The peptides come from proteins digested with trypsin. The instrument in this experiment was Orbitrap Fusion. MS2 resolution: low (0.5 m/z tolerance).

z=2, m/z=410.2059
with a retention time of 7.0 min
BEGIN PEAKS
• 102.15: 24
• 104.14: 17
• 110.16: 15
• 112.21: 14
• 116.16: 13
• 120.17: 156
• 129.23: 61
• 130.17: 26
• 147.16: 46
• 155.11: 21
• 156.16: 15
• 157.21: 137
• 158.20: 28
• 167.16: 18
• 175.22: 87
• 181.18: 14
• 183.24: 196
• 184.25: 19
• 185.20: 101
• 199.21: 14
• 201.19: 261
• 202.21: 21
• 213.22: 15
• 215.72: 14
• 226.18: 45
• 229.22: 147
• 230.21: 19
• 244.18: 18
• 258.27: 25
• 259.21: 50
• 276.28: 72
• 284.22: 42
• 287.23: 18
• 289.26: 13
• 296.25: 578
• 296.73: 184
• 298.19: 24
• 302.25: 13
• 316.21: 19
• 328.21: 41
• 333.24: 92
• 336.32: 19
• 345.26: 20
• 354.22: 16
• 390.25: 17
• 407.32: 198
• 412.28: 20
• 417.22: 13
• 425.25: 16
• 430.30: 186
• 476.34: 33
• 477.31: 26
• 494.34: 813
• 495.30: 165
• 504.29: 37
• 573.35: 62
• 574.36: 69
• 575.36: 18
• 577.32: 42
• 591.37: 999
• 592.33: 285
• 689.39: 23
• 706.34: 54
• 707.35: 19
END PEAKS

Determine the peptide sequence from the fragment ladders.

The precursor at m/z 410.2059, charge 2+, has a neutral mass of 818.397 Da.

y fragments, read from the C-terminus, starting with one water and one proton (19.018):
y1 175.22: +156.20 = R
y2 276.28: +101.06 = T
y3 407.32: +131.04 = M
y4 494.34: +87.02 = S
y5 591.37: +97.03 = P
y6 706.34: +114.97 = D
From: last y ion; to: whole peptide (MH+); difference: 113.06 = L/I

Record: peptide LDPSMTR, matched; mass 818.396 Da, calculated. Caveat: nothing in these steps tells L from I.

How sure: secure
Ions assigned:
157.21 → y1-H2O+
175.22 → y1+
201.19 → a2+
229.22 → b2+
258.27 → y2-H2O+
259.21 → y2-NH3+
276.28 → y2+
296.25 → y5++
298.19 → a3+
407.32 → y3+
476.34 → y4-H2O+
494.34 → y4+
495.30 → y4+ isotope
573.35 → y5-H2O+
574.36 → y5-NH3+
575.36 → y5-NH3+ isotope
591.37 → y5+
592.33 → y5+ isotope
689.39 → y6-NH3+
706.34 → y6+
707.35 → y6+ isotope